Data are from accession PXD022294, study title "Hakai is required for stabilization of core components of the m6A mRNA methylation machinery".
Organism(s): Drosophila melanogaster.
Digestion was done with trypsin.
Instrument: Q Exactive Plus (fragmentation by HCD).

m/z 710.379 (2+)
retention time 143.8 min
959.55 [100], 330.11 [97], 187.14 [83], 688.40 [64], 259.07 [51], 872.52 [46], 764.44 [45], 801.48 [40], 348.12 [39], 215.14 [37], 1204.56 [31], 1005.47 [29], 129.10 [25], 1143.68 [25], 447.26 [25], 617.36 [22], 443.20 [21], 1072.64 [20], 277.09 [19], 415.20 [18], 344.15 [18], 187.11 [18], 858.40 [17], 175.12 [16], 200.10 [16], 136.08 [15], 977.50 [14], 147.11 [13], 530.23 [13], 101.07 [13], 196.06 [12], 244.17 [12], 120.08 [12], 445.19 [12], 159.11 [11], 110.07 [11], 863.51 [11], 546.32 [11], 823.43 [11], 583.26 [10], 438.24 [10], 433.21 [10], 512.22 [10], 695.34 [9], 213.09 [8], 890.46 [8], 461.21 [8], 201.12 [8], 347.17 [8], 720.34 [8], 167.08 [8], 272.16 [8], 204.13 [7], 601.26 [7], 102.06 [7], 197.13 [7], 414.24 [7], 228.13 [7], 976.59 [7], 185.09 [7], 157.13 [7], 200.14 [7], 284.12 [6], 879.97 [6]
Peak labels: a_1 (102.06), y_1-H2O (129.10), y_1 (147.11), internal VS-CO (159.11), internal VS (187.11), y_2-H2O (200.14), y_2-NH3 (201.12), b_2-CH4SO (213.09), b_2-H2O (259.07), y_3-NH3 (272.16), b_2 (277.09), b_3-CH4SO (284.12), b_3-H2O (330.11), b_3 (348.12), a_4 (433.21), b_4-H2O (443.20), y_5 (447.26), b_4 (461.21), b_5-H2O (530.23), y_6 (546.32), b_6-H2O (601.26), y_7 (617.36), y_8 (688.40), y_9 (801.48), y_10 (872.52), y_11 (959.55), y_12 (1072.64), y_13 (1143.68)
Interpretation: EM(ox)ALSAIAAVSAAAK, very high, 99%
Modified residues: oxidation on M2
Formula: C60H106N16O21S
Intensity explained: 57%
Bond coverage: 10 of 14
Measured neutral mass: 1418.743 Da
Stretches of unproven order: E1-M2, S11-A14